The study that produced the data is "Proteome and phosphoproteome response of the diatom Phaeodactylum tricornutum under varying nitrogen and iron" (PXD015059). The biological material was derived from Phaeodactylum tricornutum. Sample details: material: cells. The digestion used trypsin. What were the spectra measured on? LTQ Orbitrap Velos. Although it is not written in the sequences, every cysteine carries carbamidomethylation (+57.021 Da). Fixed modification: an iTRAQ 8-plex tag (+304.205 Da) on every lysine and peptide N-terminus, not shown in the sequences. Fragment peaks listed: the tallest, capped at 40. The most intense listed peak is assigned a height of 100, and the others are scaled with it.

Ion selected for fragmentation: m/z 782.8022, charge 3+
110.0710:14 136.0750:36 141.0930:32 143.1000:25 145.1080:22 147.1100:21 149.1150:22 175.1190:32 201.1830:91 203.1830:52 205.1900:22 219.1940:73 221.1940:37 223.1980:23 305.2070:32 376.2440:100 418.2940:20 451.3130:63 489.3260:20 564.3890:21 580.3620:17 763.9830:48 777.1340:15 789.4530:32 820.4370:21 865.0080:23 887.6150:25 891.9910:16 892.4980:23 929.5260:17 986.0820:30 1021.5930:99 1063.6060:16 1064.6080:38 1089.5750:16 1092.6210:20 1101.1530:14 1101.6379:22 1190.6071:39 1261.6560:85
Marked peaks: 305.2070 [tag ion] | 376.2440 [b1] | 451.3130 [y1] | 489.3260 [b2] | 564.3890 [y2] | 763.9830 [y11++] | 777.1340 [precursor-NH3+++] | 820.4370 [b5] | 865.0080 [y13++] | 887.6150 [y5] | 891.9910 [b14++] | 892.4980 [b14++ isotope] | 929.5260 [y14++] | 986.0820 [y15++] | 1190.6071 [b9]
Candidate: ALESDGQANLRPIIIK
Confidence: 99%
Modified residues: only the fixed ones | Elemental formula: C90[13C]14H180N28[15N]2O30 | Calculated monoisotopic mass: 2345.3892 Da | Precursor mass error: -1.9 ppm | Bonds covered: 8 of 15 | Protein match: Uncharacterized protein (PHATRDRAFT_33928, B7FU92) | Species: Phaeodactylum tricornutum | Observed mass: 2345.385 Da